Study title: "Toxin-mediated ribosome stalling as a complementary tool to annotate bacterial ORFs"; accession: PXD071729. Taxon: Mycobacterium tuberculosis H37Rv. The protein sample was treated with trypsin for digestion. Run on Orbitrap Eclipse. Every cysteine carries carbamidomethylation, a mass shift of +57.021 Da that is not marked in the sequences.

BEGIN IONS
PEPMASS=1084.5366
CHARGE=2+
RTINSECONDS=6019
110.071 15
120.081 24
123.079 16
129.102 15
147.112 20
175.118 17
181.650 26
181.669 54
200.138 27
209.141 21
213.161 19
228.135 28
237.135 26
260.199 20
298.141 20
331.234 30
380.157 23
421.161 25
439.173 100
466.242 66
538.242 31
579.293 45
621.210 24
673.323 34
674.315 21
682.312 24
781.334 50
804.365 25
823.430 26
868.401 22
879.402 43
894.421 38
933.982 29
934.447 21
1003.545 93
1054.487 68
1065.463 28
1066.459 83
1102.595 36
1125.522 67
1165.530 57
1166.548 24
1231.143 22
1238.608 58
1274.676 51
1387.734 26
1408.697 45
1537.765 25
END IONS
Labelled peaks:
147.112,y1 +K
260.199,y2 +I
331.234,y3 +A
1003.545,y9
1102.595,y10 +V
1274.676,y12 +GD
1387.734,y13 +I
933.982,y17²⁺
439.173,b3 +WDH
538.242,b4 +V
781.334,b6 +QD
894.421,b7 +I
1066.459,b9 +GD
1165.530,b10 +V
129.102,y1-H2O
421.161,b3-H2O
200.138,int VQ-CO
209.141,int HV-CO
228.135,int VQ
237.135,int HV
673.323,int PAFELD
110.071,imm H
120.081,imm F
Best hit: WDHVQDIGDVPAFELDAIK (0.99)
Monoisotopic mass: 2167.0586 Da
Error: +0.0 ppm
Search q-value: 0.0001
Protein match: Inorganic pyrophosphatase (ppa, P9WI55)
Position in protein: 102-120
Species: Mycobacterium tuberculosis
Order not shown by the fragments: W1-D2, Q5-D6, G8-D9, P11-D16